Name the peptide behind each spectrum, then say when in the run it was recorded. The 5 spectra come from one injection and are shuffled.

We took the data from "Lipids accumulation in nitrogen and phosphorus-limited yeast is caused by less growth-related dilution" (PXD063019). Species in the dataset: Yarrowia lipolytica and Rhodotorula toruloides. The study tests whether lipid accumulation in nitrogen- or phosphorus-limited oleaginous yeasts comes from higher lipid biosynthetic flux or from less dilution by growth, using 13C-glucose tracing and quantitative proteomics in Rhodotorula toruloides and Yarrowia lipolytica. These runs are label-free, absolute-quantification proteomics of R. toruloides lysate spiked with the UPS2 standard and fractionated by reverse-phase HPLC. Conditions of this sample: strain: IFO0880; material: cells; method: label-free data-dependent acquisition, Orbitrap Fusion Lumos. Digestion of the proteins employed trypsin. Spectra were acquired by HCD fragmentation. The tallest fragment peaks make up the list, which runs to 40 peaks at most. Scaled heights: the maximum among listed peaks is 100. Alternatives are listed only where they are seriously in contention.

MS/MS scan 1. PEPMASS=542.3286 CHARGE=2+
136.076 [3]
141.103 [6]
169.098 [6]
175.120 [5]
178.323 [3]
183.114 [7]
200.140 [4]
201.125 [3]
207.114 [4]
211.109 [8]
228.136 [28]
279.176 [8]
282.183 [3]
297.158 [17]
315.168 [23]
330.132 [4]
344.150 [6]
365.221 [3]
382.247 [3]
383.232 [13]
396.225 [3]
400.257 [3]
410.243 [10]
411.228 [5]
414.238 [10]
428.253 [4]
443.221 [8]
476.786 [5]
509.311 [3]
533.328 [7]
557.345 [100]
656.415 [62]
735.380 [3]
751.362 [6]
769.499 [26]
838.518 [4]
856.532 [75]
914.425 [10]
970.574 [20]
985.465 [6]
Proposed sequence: INSIVPAITR
Assignment confidence: firm, 99%
Not ruled out: n/a
Peak identities: internal-PA-CO 141.103, internal-PA 169.098, y1 175.120, internal-SI-H2O 183.114, a2 200.140, internal-SI 201.125, b2-NH3 211.109, b2 228.136, y5(2+) 279.176, internal-PAI 282.183, b3-H2O 297.158, b3 315.168, internal-PAIT 383.232, a4 400.257, b4-H2O 410.243, b4-NH3 411.228, internal-NSIV 414.238, b4 428.253, y9-H2O(2+) 476.786, b5-H2O 509.311, precursor-H2O(2+) 533.328, y5 557.345, y6 656.415, y7 769.499, y8-H2O 838.518, y8 856.532, y9 970.574
tR = 57.0 min

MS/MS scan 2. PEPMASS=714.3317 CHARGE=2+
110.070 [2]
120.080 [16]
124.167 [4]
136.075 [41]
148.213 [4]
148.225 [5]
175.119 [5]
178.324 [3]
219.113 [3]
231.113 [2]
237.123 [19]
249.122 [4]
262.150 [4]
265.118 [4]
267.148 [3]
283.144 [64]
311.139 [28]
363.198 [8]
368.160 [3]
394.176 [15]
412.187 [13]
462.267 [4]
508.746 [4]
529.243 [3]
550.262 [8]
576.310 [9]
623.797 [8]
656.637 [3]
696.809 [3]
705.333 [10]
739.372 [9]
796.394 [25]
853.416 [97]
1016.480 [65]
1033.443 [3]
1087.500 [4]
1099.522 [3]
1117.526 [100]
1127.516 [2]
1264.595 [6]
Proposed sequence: YFTYGGYNVTSR
Assignment confidence: firm, 99%
Not ruled out: n/a
Peak identities: immonium F 120.080, immonium Y 136.075, y1 175.119, internal-FT-H2O 231.113, internal-TY-CO 237.123, internal-FT 249.122, y2 262.150, internal-TY 265.118, a2 283.144, b2 311.139, y3 363.198, b3-H2O 394.176, b3 412.187, y4 462.267, y9(2+) 508.746, y10-H2O(2+) 550.262, y5 576.310, y11-H2O(2+) 623.797, precursor-H2O(2+) 705.333, y6 739.372, y7 796.394, y8 853.416, y9 1016.480, y10-H2O 1099.522, y10 1117.526, y11 1264.595
tR = 49.5 min

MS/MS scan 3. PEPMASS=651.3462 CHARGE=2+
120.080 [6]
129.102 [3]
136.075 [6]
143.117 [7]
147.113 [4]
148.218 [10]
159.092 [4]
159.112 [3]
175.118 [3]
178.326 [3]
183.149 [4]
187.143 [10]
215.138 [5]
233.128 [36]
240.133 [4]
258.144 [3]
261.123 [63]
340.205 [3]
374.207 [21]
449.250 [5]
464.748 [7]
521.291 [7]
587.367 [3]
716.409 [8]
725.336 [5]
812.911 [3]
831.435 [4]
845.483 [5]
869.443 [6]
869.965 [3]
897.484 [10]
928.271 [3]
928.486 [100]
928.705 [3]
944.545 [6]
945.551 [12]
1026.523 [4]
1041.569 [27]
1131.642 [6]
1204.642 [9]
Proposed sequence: PYLPDEILWR
Assignment confidence: firm, 99%
Not ruled out: n/a
Peak identities: immonium Y 136.075, immonium W 159.092, y1 175.118, a2 233.128, b2 261.123, b3 374.207, y7(2+) 464.748, y8(2+) 521.291, y4 587.367, y5 716.409, y6 831.435, y7 928.486, y8 1041.569, y9 1204.642
tR = 79.6 min

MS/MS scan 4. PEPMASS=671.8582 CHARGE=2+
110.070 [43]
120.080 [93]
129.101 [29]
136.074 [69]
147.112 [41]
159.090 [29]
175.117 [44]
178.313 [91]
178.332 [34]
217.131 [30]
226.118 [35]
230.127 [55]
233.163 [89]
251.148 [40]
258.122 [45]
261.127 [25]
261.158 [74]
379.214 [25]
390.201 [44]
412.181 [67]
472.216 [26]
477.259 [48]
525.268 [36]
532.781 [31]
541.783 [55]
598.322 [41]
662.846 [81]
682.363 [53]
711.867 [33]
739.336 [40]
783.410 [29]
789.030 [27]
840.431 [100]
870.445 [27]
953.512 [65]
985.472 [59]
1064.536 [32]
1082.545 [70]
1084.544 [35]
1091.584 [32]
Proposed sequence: FLELGTHADALR
Assignment confidence: firm, 99%
Not ruled out: n/a
Peak identities: immonium H 110.070, immonium F 120.080, y1 175.117, a2 233.163, b2 261.158, b3 390.201, y9(2+) 477.259, y10-H2O(2+) 532.781, y10(2+) 541.783, y11(2+) 598.322, precursor-H2O(2+) 662.846, y6 682.363, y7 783.410, y8 840.431, y9 953.512, y10-H2O 1064.536, y10 1082.545
tR = 67.8 min

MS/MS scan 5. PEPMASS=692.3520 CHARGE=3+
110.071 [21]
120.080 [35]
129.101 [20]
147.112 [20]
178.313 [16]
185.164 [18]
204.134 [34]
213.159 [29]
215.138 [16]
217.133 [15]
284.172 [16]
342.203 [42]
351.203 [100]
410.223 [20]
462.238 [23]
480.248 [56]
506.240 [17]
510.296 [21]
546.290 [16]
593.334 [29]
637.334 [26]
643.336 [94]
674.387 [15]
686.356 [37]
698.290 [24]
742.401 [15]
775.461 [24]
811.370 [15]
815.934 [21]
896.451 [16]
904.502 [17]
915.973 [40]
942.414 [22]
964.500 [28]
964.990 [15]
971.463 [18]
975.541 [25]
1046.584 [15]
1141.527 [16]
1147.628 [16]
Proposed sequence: FPAEFHAQTAAEGAHILHK
Assignment confidence: firm, 99%
Not ruled out: n/a
Peak identities: immonium H 110.071, immonium F 120.080, y1 147.112, a2 217.133, y2 284.172, b9-H2O(2+) 506.240, y18(3+) 643.336, precursor-H2O(3+) 686.356, y14(2+) 742.401, y7 775.461, y15(2+) 815.934, b17(2+) 896.451, y8 904.502, y17(2+) 915.973, y18(2+) 964.500, b18(2+) 964.990, y9 975.541, y10 1046.584, y11 1147.628
tR = 56.5 min